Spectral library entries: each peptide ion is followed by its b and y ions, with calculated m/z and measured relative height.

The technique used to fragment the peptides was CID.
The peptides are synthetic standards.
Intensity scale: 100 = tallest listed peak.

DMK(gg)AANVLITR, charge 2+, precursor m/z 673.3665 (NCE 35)
247.075 2 b_2
276.167 22 y_2
301.205 66 y_5++
316.147 3 b_5++
358.227 3 y_6++
373.169 4 b_6++
389.251 34 y_3
422.703 2 b_7++
429.264 6 y_8++
479.245 1 b_8++
489.213 67 b_3
502.335 51 y_4
535.787 32 b_9++
550.333 95 y_9++
560.250 30 b_4
586.311 8 b_10++
601.403 16 y_5
615.853 54 y_10++
631.287 22 b_5
715.446 30 y_6
745.330 11 b_6
786.483 58 y_7
844.398 18 b_7
857.520 100 y_8
957.482 16 b_8
1070.566 56 b_9
1099.658 5 y_9
1171.614 8 b_10

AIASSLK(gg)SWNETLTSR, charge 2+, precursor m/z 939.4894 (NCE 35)
363.199 12 y_3
430.230 3 b_5
476.283 11 y_4
543.314 5 b_6
577.330 21 y_5
651.328 1 b_11++
668.336 6 y_10++
701.852 1 b_12++
706.373 16 y_6
724.878 5 y_11++
768.394 9 y_12++
785.452 34 b_7
808.918 2 b_14++
811.910 23 y_13++
820.416 32 y_7
847.429 27 y_14++
852.434 2 b_15++
872.484 9 b_8
903.971 3 y_15++
1006.495 30 y_8
1058.563 9 b_9
1093.527 100 y_9
1172.606 4 b_10
1301.648 7 b_11
1335.665 34 y_10
1402.696 4 b_12
1448.749 7 y_11
1515.780 10 b_13
1535.781 6 y_12
1616.828 5 b_14
1622.813 2 y_13
1693.850 1 y_14
1703.860 3 b_15

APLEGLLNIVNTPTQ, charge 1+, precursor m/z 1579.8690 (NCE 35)
560.267 1 y_5
581.329 3 b_6
659.336 2 y_6
694.413 8 b_7
772.420 2 y_7
808.456 13 b_8
886.463 9 y_8
921.540 40 b_9
999.547 2 y_9
1020.609 52 b_10
1134.652 34 b_11
1169.652 5 y_11
1235.699 100 b_12
1298.695 2 y_12
1332.752 3 b_13
1411.779 2 y_13
1433.800 14 b_14
1508.832 3 y_14

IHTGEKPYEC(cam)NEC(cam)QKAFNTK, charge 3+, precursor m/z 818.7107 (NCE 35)
251.150 12 b_2
290.658 4 y_5++
352.198 4 b_3
362.203 5 y_3
498.750 3 y_8++
509.272 5 y_4
538.262 5 b_5
563.271 3 y_9++
580.309 12 y_5
620.293 2 y_10++
665.298 1 b_11++
666.357 3 b_6
700.308 11 y_11++
708.404 6 y_6
729.820 5 b_12++
763.410 8 b_7
764.830 11 y_12++
809.835 11 b_13++
836.462 2 y_7
873.864 4 b_14++
894.888 21 y_14++
926.473 1 b_8
937.912 3 b_15++
958.935 16 y_15++
996.493 4 y_8
1023.456 1 y_16++
1046.964 2 b_17++
1051.967 37 y_17++
1055.516 3 b_9
1102.491 100 y_18++
1103.986 78 b_18++
1125.536 2 y_9
1154.510 7 b_19++
1215.546 1 b_10
1239.579 1 y_10
1399.609 1 y_11